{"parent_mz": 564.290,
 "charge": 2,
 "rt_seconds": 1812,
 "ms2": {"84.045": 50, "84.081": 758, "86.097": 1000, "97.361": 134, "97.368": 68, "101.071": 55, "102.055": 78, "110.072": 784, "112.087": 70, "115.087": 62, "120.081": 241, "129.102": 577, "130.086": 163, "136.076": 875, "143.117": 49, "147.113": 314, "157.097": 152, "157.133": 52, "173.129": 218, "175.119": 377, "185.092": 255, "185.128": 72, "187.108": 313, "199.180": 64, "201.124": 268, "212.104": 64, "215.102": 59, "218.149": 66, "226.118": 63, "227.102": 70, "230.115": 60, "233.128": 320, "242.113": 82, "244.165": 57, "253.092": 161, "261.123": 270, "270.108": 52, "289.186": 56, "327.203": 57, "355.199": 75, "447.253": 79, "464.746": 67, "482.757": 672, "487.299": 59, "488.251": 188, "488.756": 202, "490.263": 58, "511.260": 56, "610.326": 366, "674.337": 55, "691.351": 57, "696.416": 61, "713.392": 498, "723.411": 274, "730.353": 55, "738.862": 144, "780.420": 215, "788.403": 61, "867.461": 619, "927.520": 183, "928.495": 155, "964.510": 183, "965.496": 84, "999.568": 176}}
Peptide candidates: {"YPSGIYSAAAK": "99%"}
Mods: none
Matched intensity: 59%
Bonds covered: 9 of 10
From protein: Peptidoglycan-binding domain 1 protein (Pden_4743, A1BBB0)
Neutral mass: 1126.565 Da
Residues whose order the peaks leave open: S7-A8
Fragment matches:
84.081  imm K-17
86.097  imm L/I
129.102  y1-18
130.086  y1-17
136.076  imm Y
147.113  y1
157.097  internal PS-28
185.092  internal PS
201.124  y2-17
212.104  internal SAA-18
218.149  y2
230.115  internal SAA
233.128  a2
242.113  internal PSG
261.123  b2
289.186  y3
355.199  internal PSGI
447.253  y5
482.757  y10^2
610.326  y6
723.411  y7
780.420  y8
867.461  y9
964.510  y10

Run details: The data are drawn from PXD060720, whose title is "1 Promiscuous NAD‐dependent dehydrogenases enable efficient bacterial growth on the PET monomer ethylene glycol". Origin (species): Paracoccus denitrificans SD1. Conditions of this sample: material: cells. Enzyme: trypsin. Setup: Orbitrap Exploris 480, HCD.